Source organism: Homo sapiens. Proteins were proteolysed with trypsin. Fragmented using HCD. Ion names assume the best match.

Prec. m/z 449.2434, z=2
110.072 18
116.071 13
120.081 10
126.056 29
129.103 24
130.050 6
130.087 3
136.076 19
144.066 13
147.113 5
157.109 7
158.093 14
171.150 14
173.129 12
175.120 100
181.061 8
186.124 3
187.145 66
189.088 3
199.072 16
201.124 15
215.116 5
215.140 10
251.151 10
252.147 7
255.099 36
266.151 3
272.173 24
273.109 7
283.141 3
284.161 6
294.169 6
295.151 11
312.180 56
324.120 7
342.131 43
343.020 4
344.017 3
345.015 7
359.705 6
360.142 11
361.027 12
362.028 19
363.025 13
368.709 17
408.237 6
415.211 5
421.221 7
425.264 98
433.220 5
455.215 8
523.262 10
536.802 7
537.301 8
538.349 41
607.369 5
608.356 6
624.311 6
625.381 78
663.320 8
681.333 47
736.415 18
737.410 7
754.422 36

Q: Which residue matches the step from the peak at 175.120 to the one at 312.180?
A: Gap of 137.060 observed, consistent with residue mass 137.059 for histidine (H).

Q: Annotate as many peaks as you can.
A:
175.120 → y1
425.264 → y3
625.381 → y5
312.180 → y2
342.131 → b3-H2O
538.349 → y4
754.422 → y6
255.099 → b2-H2O
736.415 → y6-H2O
110.072 → immonium H
368.709 → y6-H2O^2+
201.124 → int SI
158.093 → y1-NH3
144.066 → b1
116.071 → a1
173.129 → int SI-CO
360.142 → b3
295.151 → y2-NH3
251.151 → int IH
455.215 → b4-H2O
157.109 → y1-H2O
273.109 → b2
294.169 → y2-H2O
408.237 → y3-NH3
608.356 → y5-NH3
607.369 → y5-H2O

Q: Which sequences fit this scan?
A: [Acetyl]-TESIIHR [high, 99%]